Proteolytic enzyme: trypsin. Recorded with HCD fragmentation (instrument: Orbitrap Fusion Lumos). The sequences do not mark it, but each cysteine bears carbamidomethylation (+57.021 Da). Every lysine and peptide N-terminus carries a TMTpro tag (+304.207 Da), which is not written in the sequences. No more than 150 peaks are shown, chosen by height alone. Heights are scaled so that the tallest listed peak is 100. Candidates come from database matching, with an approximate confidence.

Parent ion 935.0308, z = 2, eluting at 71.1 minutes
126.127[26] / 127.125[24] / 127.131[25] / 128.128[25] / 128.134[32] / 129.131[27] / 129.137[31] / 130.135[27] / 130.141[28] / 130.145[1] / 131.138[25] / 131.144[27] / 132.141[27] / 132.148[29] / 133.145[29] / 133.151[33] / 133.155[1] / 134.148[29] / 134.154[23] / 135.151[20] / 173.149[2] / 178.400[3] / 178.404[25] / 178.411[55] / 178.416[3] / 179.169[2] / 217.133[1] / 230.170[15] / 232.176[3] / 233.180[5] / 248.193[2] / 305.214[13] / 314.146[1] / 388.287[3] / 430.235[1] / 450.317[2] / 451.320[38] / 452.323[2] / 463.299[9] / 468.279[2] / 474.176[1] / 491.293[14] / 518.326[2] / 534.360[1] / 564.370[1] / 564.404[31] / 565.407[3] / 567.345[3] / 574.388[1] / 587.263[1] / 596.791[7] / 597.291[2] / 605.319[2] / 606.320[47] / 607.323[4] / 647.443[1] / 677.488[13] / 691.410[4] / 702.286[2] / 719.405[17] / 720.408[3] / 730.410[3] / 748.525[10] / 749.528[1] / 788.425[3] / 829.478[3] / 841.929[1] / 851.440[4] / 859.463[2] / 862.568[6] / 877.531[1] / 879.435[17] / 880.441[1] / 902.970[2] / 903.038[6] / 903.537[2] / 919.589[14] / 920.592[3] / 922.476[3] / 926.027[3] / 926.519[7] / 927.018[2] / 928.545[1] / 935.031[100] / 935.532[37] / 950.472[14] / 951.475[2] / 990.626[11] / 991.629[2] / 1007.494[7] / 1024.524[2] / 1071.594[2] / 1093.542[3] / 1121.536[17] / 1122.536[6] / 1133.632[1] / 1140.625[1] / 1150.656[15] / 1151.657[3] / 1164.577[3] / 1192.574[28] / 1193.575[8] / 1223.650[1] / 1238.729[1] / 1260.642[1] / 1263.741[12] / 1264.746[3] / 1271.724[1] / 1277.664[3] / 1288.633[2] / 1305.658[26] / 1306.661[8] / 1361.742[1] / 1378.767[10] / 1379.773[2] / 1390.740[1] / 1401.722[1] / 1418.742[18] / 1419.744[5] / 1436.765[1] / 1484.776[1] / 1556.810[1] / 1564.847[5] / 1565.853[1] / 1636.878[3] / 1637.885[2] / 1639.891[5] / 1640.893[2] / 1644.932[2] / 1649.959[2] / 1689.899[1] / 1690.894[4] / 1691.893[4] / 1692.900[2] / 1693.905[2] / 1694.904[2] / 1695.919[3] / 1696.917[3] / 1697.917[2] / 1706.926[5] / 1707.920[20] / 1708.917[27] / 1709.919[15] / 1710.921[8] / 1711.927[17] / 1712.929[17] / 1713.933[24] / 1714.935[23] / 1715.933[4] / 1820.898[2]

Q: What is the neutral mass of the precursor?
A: Mass (neutral) 1868.047 Da, computed as (m/z − 1.00728) × 2.

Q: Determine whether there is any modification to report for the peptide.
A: Negative.

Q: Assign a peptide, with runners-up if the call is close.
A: WDICAGNAILK
Chance of being right: 0.99

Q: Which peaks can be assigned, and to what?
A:
935.03 → p++
606.32 → b2
451.32 → y1
935.53 → p++ M+1
133.15 → tag reporter
128.13 → tag reporter
129.14 → tag reporter
564.40 → y2
133.15 → tag reporter
134.15 → tag reporter
132.15 → tag reporter
1192.57 → b8
130.14 → tag reporter
129.13 → tag reporter
131.14 → tag reporter
132.14 → tag reporter
130.14 → tag reporter
126.13 → tag reporter
1305.66 → b9
127.13 → tag reporter
128.13 → tag reporter
131.14 → tag reporter
127.13 → tag reporter
134.15 → tag reporter
135.15 → tag reporter
1418.74 → b10
719.41 → b3
1121.54 → b7
879.44 → b4
1150.66 → y8
919.59 → y6
491.29 → b1
950.47 → b5
677.49 → y3
305.21 → whole tag
1263.74 → y9
990.63 → y7
1378.77 → y10
748.53 → y4
463.30 → a1
1193.58 → b8 M+1
1306.66 → b9 M+1
926.52 → p-NH3++
1007.49 → b6
862.57 → y5
1122.54 → b7 M+1
1419.74 → b10 M+1
691.41 → a3
851.44 → a4
607.32 → b2 M+1
1093.54 → a7
926.03 → p-H2O++
1264.75 → y9 M+1
1151.66 → y8 M+1
565.41 → y2 M+1
720.41 → b3 M+1
1164.58 → a8
920.59 → y6 M+1
922.48 → a5
1277.66 → a9
452.32 → y1 M+1
1379.77 → y10 M+1
1288.63 → b9-NH3
991.63 → y7 M+1
927.02 → p-NH3++ M+1
951.48 → b5 M+1
1133.63 → y8-NH3
880.44 → b4 M+1
749.53 → y4 M+1
133.16 → tag reporter
1390.74 → a10
130.15 → tag reporter
1361.74 → y10-NH3
1401.72 → b10-NH3
314.15 → int AGNA

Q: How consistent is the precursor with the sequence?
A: Theory gives m/z 935.0310; the error is then -0.3 ppm.

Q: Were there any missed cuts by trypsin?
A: Count: 0.